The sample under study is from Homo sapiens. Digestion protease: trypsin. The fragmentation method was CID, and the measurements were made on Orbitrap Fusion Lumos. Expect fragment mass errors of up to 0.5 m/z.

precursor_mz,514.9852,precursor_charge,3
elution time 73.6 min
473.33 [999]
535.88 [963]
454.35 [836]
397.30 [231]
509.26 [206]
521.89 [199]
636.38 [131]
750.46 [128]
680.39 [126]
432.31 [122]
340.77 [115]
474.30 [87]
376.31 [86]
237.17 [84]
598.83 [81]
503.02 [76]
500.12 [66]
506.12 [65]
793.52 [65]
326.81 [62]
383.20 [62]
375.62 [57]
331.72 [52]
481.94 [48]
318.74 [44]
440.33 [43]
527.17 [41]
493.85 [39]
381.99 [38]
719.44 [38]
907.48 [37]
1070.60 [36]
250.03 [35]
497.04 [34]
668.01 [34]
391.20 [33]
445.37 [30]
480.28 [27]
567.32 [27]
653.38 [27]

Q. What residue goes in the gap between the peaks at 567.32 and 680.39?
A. Delta = 113.07; match: leucine or isoleucine (L/I) (residue mass 113.08).

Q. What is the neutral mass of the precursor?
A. 1541.934 Da, obtained as 3 × (m/z − 1.00728).

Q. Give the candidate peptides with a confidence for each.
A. [+229.1629]-LHSIINYPK[+229.1629] [99%]

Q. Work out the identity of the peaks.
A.
473.33	y2
535.88	b7^2
454.35	b6^2
397.30	b5^2
509.26	p-H2O^3
636.38	y3
750.46	y4
680.39	b4
432.31	y5^2
340.77	b4^2
474.30	y2 iso1
376.31	y1
237.17	y2^2
793.52	b5
331.72	b4-H2O^2
318.74	y3^2
907.48	b6
1070.60	b7
445.37	b6-H2O^2
480.28	b2
567.32	b3

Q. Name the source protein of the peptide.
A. Arylsulfatase K (ARSK, Q6UWY0), residues 467 to 475.

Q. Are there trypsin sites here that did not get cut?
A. No, none.

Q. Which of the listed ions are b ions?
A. b2, b3, b4, b5, b6 and b7.

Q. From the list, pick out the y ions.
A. y1, y2, y3, y4 and y5.